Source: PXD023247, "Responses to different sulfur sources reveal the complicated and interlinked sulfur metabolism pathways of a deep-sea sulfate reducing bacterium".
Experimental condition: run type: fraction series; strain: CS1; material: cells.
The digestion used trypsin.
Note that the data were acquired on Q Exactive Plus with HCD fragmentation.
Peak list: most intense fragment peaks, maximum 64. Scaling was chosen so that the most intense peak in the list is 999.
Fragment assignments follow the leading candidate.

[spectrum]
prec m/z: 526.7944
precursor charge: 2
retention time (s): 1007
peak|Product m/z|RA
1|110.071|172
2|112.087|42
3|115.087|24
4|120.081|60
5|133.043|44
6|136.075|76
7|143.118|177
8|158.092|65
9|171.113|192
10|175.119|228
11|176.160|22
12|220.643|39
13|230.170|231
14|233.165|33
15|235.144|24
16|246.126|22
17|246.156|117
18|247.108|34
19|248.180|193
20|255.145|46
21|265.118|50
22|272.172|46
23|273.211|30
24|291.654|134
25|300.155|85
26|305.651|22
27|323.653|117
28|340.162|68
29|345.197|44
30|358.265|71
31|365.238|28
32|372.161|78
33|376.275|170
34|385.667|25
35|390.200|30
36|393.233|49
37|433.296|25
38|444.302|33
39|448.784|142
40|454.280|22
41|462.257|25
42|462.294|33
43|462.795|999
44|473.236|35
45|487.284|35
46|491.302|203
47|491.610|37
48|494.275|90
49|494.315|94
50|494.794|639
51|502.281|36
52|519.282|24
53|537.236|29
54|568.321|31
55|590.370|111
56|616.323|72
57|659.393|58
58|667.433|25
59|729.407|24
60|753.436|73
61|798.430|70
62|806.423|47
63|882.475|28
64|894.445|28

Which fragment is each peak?
376.275 → y1
491.302 → y2
590.370 → y3
753.436 → y4
882.475 → y5
171.113 → b2
300.155 → b3
358.265 → y1-H2O
143.118 → a2
136.075 → imm. Y
230.170 → cleaved tag

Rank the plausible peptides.
AVEYVDK(+229.16) [confident]